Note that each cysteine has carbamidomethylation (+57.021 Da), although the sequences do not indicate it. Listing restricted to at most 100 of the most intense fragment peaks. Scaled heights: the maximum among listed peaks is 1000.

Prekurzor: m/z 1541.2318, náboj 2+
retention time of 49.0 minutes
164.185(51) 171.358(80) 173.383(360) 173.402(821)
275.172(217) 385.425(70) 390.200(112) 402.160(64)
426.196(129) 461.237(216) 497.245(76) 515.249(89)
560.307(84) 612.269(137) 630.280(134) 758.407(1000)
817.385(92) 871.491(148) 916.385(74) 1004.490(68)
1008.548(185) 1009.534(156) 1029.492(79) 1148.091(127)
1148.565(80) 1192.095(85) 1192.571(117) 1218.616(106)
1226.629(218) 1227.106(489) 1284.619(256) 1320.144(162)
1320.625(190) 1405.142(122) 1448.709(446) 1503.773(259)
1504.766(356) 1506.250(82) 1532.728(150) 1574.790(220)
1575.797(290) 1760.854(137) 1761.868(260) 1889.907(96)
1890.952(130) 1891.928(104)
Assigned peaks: [(275.17, "y3"), (390.20, "y4"), (461.24, "y5"), (560.31, "y6"), (758.41, "y8"), (871.49, "y9"), (1008.55, "y10"), (1226.63, "y12"), (1503.77, "y15"), (1574.79, "y16"), (1760.85, "y17"), (1889.91, "y18"), (515.25, "b6"), (630.28, "b7"), (916.39, "b11"), (1029.49, "b12"), (1192.57, "b13"), (426.20, "b5-H2O"), (497.25, "b6-H2O"), (612.27, "b7-H2O"), (1532.73, "precursor-NH3++"), (1504.77, "y15 M+1"), (1575.80, "y16 M+1"), (1761.87, "y17 M+1")]
Plausible peptides: {"AN(deam)GSIAN(deam)ASGALYEWAGGYAFHLPTVADAGK": "85%", "something else": "15%"}
Modifications: deamidation on N2 and deamidation on N7
Molecular formula: C139H201N35O45
Share of listed intensity explained: 54%
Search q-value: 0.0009
Source protein: Uncharacterized protein (FEAC_09450, A0A0D8FVC6)
Location: 639-669
Organism: Ferrimicrobium acidiphilum
Order taken from the database: A1-A6, A8-A11, G17-Y19, A20-F21, P24-T25, A29-K31

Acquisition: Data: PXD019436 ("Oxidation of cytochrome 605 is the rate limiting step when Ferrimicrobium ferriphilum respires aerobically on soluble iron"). Source organism: Ferrimicrobium acidiphilum DSM 19497. Recorded for this sample: run type: fraction series; strain: DSM 19497; material: cells; fraction: basic reverse phase fraction 02. enzyme=trypsin. MS2 spectra: HCD, acquired on Orbitrap Fusion.